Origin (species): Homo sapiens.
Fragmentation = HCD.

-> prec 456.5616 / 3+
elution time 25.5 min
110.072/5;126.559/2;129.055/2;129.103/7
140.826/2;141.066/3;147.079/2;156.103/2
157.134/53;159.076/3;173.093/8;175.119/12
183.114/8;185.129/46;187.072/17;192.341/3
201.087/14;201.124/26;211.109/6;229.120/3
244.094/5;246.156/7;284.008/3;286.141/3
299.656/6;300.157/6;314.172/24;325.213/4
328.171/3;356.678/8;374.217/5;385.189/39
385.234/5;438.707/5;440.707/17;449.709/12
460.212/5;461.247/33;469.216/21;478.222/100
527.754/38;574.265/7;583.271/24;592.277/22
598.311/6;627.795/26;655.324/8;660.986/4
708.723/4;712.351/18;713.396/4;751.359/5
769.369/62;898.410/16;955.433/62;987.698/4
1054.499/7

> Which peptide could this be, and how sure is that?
{"LAEVGEGGGHSQAR": "firm"}

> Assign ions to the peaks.
* 478.22 = y10++
* 955.43 = y10
* 769.37 = y8
* 157.13 = a2
* 185.13 = b2
* 385.19 = y8++
* 527.75 = y11++
* 461.25 = y4
* 627.80 = y13++
* 201.12 = int EV-CO
* 314.17 = b3
* 583.27 = y12-H2O++
* 592.28 = y12++
* 469.22 = y10-H2O++
* 712.35 = y7
* 440.71 = y9-H2O++
* 187.07 = int GE
* 898.41 = y9
* 201.09 = int AE
* 449.71 = y9++
* 175.12 = y1
* 173.09 = int AE-CO
* 356.68 = y7++
* 655.32 = y6
* 246.16 = y2
* 1054.50 = y11
* 598.31 = y5
* 211.11 = int EV-H2O
* 300.16 = int AEV
* 299.66 = y5++
* 374.22 = y3
* 751.36 = y8-H2O
* 244.09 = int GEG
* 110.07 = imm H
* 159.08 = int GE-CO
* 328.17 = y6++
* 286.14 = int EVG
* 229.12 = int EV

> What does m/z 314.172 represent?
m/z 314.172: b3, the first 3 residues (LAE), charge 1+.

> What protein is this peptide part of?
182 kDa tankyrase-1-binding protein (TNKS1BP1, Q9C0C2), residues 1238 to 1251.

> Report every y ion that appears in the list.
y1, y2, y3, y4, y5, y6, y7, y8, y9, y10, y11, y12 and y13.

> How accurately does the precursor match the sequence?
Using the theoretical m/z of 456.5603, one obtains an error of +2.9 ppm.